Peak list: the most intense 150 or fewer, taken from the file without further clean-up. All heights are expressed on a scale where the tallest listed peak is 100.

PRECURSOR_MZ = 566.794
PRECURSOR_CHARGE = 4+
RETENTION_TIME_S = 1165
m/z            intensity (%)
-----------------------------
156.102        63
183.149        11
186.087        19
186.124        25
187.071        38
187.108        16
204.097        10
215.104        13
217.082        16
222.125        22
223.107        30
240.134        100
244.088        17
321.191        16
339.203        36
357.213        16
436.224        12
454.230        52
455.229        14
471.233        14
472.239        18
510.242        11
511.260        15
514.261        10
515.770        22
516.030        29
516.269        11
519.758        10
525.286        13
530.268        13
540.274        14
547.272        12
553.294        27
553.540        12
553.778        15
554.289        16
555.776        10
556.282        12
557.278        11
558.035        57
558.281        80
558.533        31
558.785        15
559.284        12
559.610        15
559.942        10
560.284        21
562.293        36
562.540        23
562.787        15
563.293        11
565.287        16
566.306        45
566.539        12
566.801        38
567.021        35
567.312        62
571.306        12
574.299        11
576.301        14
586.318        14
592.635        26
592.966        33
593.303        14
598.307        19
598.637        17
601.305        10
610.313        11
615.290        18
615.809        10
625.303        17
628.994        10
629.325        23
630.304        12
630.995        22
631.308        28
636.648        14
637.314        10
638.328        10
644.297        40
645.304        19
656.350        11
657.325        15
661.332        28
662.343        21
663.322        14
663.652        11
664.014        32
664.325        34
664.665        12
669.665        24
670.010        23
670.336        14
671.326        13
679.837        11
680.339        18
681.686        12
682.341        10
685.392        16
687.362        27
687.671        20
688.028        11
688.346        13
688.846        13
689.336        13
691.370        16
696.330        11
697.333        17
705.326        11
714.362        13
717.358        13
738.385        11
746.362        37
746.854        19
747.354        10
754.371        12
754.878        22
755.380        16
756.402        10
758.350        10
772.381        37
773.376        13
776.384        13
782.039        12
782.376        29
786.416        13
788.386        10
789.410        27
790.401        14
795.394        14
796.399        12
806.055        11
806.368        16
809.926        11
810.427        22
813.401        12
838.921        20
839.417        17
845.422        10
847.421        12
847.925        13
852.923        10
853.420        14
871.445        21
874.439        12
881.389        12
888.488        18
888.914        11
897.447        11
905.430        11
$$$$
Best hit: EKVDVGKDQEFTVKSKGAGGQG
Certainty: 0.90
Elemental formula: C96H158N28O35
Theoretical neutral mass: 2263.1444 Da
Intensity explained: 35%
Cleavages seen: 11 of 21
Protein match: Filamin-A (FLNA, P21333)
Location: 981-1002
Protein's organism: Homo sapiens
Precursor neutral mass: 2263.147 Da
Stretches of unproven order: E1-K2, G6-K7, Q9-T12, K16-G20, Q21-G22
Fragment matches: 186.087 (y_2-H2O); 187.071 (y_2-NH3); 204.097 (y_2); 240.134 (b_2-H2O); 244.088 (y_3-NH3); 339.203 (b_3-H2O); 357.213 (b_3); 436.224 (b_8(2+)); 454.230 (b_4-H2O); 455.229 (b_4-H2O+i); 472.239 (b_4); 553.294 (b_5-H2O); 554.289 (b_5-NH3); 555.776 (b_10-H2O(2+)); 556.282 (b_10-H2O(2+)+i); 557.278 (y_7-NH3); 560.284 (y_12-NH3(2+)); 562.293 (precursor-H2O(4+)); 562.540 (precursor-NH3(4+)); 562.787 (precursor-NH3(4+)+i); 571.306 (b_5); 574.299 (y_7); 598.307 (y_18(3+)); 598.637 (y_18(3+)+i); 610.313 (b_6-H2O); 636.648 (y_19(3+)); 644.297 (y_8-NH3); 645.304 (y_8-NH3+i); 661.332 (y_8); 669.665 (y_20(3+)); 679.837 (b_12-H2O(2+)); 680.339 (b_12-NH3(2+)); 688.346 (y_14-H2O(2+)); 688.846 (b_12(2+)); 746.362 (y_15-NH3(2+)); 754.878 (y_15(2+)); 755.380 (precursor(3+)); 772.381 (y_9-NH3); 789.410 (y_9); 838.921 (y_17-NH3(2+)); 839.417 (y_17-NH3(2+)+i); 847.421 (y_17(2+)); 847.925 (y_17(2+)+i); 871.445 (b_8); 888.488 (y_10)

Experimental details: The biological source of the sample is Homo sapiens. The peptides were not produced by a protease digestion step. Mass spectrometer: Q Exactive HF.